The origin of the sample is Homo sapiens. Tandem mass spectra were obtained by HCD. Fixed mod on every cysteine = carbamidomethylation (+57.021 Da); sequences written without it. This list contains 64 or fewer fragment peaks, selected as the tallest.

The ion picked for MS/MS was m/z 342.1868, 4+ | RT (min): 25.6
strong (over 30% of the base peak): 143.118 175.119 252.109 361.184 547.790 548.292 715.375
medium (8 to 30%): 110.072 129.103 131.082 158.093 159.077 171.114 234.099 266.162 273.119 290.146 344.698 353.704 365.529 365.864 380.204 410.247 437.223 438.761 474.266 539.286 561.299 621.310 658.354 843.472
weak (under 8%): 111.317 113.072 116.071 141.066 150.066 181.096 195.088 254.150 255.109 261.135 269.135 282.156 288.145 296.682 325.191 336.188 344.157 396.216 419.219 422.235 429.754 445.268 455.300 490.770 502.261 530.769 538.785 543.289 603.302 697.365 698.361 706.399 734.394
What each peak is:
mz,ion
175.119,y1 +R
290.146,y2 +D
361.184,y3 +A
181.096,y3 2+
474.266,y4 +L
561.299,y5 +S
658.354,y6 +P
715.375,y7 +G
843.472,y8 +K
422.235,y8 2+
490.770,y9 2+ +H
547.790,y11 2+ +GG
365.529,y11 3+
159.077,b2 +TG
158.093,y1-NH3
273.119,y2-NH3
344.157,y3-NH3
543.289,y5-H2O
697.365,y7-H2O
538.785,y11-H2O 2+
141.066,b2-H2O
254.150,b3-H2O
131.082,a2
143.118,int(GI-CO)
171.114,int(GI)
195.088,int(GH)
252.109,int(GGH)
266.162,int(HK)
380.204,int(GGHK)
110.072,imm. H
365.864,y11 3+ isotope
539.286,y11-H2O 2+ isotope
548.292,y11 2+ isotope
Candidate: TGIGGHKGPSLADR (confidence 99%)
Modified residues: none
Theoretical neutral mass: 1364.7161 Da
Share of listed intensity explained: 78%
Protein's organism: Homo sapiens
Neutral mass: 1364.718 Da